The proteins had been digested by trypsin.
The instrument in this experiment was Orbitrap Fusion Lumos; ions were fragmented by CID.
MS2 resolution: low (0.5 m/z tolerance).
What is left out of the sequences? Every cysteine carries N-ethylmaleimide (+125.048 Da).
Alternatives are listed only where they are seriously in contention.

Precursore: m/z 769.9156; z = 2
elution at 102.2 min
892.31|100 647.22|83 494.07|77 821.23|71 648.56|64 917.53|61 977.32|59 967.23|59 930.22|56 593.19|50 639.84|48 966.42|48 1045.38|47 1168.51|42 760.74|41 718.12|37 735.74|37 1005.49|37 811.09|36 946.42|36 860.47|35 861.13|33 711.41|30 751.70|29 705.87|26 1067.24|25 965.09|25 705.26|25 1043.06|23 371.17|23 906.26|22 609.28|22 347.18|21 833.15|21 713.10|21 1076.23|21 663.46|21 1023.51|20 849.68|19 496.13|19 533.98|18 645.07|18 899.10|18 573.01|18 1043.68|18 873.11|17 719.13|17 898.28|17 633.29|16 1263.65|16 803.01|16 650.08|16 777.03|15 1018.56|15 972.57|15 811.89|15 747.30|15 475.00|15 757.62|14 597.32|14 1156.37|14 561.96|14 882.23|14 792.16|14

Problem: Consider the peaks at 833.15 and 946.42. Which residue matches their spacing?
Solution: The peaks are 113.27 apart, matching leucine or isoleucine (L/I) with residue mass 113.08.

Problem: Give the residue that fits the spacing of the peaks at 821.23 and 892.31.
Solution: Gap: 71.08 | Match: alanine (A) | Residue mass: 71.04

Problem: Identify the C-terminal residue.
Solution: That is arginine (R).

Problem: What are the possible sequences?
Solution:
- IEQYIADIVFATR	confident, 99%

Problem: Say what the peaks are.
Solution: 347.18 = y3, 371.17 = b3, 494.07 = y4, 533.98 = b4, 593.19 = y5, 647.22 = b5, 718.12 = b6, 719.13 = b6 isotope, 760.74 = precursor-H2O++, 821.23 = y7, 833.15 = b7, 892.31 = y8, 946.42 = b8, 1005.49 = y9, 1045.38 = b9, 1168.51 = y10, 1263.65 = b11

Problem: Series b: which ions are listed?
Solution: b3, b4, b5, b6, b7, b8, b9 and b11.

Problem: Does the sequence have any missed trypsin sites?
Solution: Count: 0.

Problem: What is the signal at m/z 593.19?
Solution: m/z: 593.19 | Ion: y5 | Description: the last 5 residues (VFATR), charge 1+

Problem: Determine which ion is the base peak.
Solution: The ion at m/z 892.31 is y8, corresponding to the last 8 residues (ADIVFATR), charge 1+.